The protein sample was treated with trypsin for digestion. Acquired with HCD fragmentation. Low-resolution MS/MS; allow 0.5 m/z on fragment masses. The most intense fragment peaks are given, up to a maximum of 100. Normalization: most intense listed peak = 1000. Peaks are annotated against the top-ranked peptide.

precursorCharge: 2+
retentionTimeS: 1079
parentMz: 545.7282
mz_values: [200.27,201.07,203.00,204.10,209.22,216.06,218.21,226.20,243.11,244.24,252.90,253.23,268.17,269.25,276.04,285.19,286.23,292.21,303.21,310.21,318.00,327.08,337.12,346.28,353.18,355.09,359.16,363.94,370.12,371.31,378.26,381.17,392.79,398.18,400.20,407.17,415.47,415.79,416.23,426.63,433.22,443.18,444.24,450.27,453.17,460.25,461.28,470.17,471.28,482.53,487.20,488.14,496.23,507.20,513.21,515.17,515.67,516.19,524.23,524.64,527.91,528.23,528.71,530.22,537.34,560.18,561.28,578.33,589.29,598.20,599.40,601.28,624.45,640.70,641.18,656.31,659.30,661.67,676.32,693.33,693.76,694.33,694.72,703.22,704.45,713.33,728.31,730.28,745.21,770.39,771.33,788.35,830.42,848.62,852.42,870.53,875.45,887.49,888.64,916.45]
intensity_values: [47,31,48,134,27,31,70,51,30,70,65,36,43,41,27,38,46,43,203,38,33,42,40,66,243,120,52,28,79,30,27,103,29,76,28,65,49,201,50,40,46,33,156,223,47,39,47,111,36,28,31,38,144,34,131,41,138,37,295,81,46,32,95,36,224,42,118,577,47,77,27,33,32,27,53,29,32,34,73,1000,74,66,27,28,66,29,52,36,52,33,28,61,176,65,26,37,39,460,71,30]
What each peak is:
mz,ion
303.21,y2+
450.27,y3+
578.33,y4+
693.33,y5+
830.42,y6+
415.79,y6++
887.49,y7+
444.24,y7++
204.10,b1+
398.18,b3+
513.21,b4+
641.18,b5+
788.35,b6+
916.45,b7+
285.19,y2-H2O+
286.23,y2-NH3+
433.22,y3-NH3+
561.28,y4-NH3+
676.32,y5-NH3+
243.11,b2-H2O+
381.17,b3-NH3+
770.39,b6-H2O+
370.12,a3+
888.64,y7+ iso1
Sequence: [Carbamyl]-C[Carbamidomethyl]GHDQFQR
Estimated confidence: strong
Intensity explained: 49%
Backbone bonds with an ion: 7 of 7
Observed mass: 1089.442 Da